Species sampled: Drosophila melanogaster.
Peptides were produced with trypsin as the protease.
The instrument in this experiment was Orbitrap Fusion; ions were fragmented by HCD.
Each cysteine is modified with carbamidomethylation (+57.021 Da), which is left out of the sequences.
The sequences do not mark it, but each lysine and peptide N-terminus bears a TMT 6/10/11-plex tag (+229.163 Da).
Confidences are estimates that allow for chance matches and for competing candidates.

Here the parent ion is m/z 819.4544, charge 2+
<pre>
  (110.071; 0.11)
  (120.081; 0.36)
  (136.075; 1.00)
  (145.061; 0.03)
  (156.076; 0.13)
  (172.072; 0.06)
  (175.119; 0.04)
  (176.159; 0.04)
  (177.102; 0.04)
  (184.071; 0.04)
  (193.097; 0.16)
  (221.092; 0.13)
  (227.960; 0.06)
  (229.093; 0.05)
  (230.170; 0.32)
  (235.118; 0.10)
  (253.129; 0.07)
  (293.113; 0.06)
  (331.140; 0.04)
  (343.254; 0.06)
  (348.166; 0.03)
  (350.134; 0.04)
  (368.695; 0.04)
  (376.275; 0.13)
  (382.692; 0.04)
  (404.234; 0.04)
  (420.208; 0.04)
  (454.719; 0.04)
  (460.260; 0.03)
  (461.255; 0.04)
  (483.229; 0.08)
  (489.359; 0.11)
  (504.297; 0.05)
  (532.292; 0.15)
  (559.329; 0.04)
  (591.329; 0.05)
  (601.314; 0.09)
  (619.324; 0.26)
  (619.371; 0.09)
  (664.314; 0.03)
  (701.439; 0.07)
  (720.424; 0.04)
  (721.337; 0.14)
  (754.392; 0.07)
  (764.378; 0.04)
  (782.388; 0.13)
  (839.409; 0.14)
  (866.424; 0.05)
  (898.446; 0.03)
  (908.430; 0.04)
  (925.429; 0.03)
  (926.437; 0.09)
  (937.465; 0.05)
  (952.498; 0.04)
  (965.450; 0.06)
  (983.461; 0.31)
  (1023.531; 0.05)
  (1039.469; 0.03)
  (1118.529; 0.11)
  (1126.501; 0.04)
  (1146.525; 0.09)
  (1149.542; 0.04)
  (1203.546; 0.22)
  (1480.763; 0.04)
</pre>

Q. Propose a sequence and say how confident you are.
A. IFESCAPDLK 0.99

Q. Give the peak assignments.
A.
imm(F) 120.081
cleaved tag 230.170
b1 343.254
y1 376.275
y2 489.359
y4 701.439
b5 866.424
b6 937.465
b8 1149.542

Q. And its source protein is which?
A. AaRS-interacting multifunctional protein 1 (AIMP1, A1Z7K8), residues 281 to 290.

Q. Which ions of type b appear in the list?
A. b1, b5, b6 and b8.

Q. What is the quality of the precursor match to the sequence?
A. Taking 819.4523 as the calculated m/z, the error equals +2.6 ppm.

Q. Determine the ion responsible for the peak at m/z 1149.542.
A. The peak at m/z 1149.542 is b8: the first 8 residues (IFESCAPD), charge 1+.